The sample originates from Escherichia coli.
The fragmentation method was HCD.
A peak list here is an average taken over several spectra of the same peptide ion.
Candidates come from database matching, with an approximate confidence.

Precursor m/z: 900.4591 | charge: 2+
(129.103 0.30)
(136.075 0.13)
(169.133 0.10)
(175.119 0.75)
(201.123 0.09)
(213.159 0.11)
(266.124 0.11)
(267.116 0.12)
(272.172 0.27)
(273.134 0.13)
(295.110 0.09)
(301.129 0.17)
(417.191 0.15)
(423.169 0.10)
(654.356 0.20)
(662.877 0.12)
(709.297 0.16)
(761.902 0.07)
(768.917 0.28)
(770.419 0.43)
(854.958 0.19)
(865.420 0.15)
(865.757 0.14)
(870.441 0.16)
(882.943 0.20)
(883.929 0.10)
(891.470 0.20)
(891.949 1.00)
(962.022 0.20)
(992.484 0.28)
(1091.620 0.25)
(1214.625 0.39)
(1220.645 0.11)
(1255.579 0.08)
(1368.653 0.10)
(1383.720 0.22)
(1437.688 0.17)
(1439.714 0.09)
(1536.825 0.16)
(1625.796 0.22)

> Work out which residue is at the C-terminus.
R, arginine.

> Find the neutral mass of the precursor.
Evaluating 2 × (m/z − 1.00728) gives 1798.904 Da.

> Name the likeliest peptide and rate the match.
MERYESLFAQLKER (0.99)

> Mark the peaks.
m/z 136.075: immonium Y
m/z 175.119: y1
m/z 201.123: int. SL
m/z 417.191: b3
m/z 709.297: b5
m/z 761.902: y12-NH3++
m/z 770.419: y12++
m/z 891.949: precursor-NH3++
m/z 1091.620: y9
m/z 1220.645: y10
m/z 1255.579: b10
m/z 1368.653: b11
m/z 1383.720: y11
m/z 1625.796: b13

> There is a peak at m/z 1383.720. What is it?
m/z 1383.720 corresponds to y11, i.e. the last 11 residues (YESLFAQLKER), charge 1+.